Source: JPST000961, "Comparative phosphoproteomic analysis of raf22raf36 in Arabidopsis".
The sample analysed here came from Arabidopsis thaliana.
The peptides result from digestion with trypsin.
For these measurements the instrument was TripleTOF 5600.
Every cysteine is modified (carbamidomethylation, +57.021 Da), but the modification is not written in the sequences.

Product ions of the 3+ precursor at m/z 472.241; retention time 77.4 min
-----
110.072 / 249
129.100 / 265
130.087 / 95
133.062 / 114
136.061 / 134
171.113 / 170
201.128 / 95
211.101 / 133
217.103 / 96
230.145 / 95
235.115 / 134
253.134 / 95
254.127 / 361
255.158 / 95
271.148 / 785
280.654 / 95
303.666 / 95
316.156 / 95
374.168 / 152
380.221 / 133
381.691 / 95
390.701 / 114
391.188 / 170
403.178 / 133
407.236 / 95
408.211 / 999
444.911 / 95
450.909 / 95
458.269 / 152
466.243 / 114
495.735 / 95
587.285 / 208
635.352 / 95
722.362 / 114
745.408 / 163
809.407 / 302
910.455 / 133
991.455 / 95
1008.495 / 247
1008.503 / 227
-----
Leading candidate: NRHPTSSLDIM(ox)K
Reliability: 99%
Mods: oxidation on M11; Elemental formula: C58H99N19O20S
Fragment ions:
-----
110.072 / 249 immonium H
129.100 / 265 y1-H2O
130.087 / 95 y1-NH3
133.062 / 114 ?
136.061 / 134 ?
171.113 / 170 ?
201.128 / 95 internal-SL
211.101 / 133 ?
217.103 / 96 ?
230.145 / 95 ?
235.115 / 134 internal-HP
253.134 / 95 b4++
254.127 / 361 b2-NH3
255.158 / 95 ?
271.148 / 785 b2
280.654 / 95 ?
303.666 / 95 b5++
316.156 / 95 internal-SLD
374.168 / 152 ?
380.221 / 133 a3
381.691 / 95 b7-H2O++
390.701 / 114 b7++
391.188 / 170 b3-NH3
403.178 / 133 internal-SSLD
407.236 / 95 y3
408.211 / 999 b3
444.911 / 95 ?
450.909 / 95 precursor-CH4SO+++
458.269 / 152 y4-CH4SO
466.243 / 114 precursor-H2O+++
495.735 / 95 b9-H2O++
587.285 / 208 ?
635.352 / 95 y5
722.362 / 114 y6
745.408 / 163 y7-CH4SO
809.407 / 302 y7
910.455 / 133 y8
991.455 / 95 b9-NH3
1008.495 / 247 b9
1008.503 / 227 ?
-----